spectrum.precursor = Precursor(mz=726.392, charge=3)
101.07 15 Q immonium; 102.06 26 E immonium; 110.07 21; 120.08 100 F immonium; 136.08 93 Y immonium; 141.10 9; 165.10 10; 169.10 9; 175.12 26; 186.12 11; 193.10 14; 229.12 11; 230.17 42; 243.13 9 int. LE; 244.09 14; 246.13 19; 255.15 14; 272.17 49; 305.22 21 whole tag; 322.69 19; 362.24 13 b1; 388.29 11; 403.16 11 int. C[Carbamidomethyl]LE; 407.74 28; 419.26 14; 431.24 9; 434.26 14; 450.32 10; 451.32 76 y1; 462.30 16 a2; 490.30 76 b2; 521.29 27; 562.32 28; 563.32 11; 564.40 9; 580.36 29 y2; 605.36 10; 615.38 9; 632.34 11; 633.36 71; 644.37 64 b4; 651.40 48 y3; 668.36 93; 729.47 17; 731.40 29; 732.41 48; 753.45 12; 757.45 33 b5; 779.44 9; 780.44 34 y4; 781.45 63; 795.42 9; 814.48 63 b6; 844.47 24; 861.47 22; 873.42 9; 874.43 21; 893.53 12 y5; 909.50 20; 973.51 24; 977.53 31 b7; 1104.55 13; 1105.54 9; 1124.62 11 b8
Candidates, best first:
- [TMTpro]-GQPGLGYFC[Carbamidomethyl]LEAEK[TMTpro] (prob. 99%)
Modifications: a TMTpro tag on the N-terminus, carbamidomethylation on C9 and a TMTpro tag on K14 | Elemental formula: C86[13C]14H155N19[15N]4O28S | Monoisotopic mass: 2176.1484 Da | Bonds covered: 12 of 13 | Protein: Autophagy-related protein 2 homolog A (Atg2a, Q6P4T0) | Species: Mus musculus | Neutral mass: 2176.154 Da | Stretches of unproven order: P3-G4
Likely interfering peptide: [TMTpro]-EQAVEGGEVELSC[Carbamidomethyl]LVPR, charge 3, m/z 726.05; its peaks: 175.12 -> y1, 272.17 -> y2, 633.36 -> b3, 844.47 -> y7, 861.47 -> b5, 973.51 -> y8, 1104.55 -> b8

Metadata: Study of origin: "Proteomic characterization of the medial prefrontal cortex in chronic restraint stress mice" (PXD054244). Source organism: Mus musculus. Cleavage enzyme: trypsin. Note that the instrument was Orbitrap Fusion Lumos.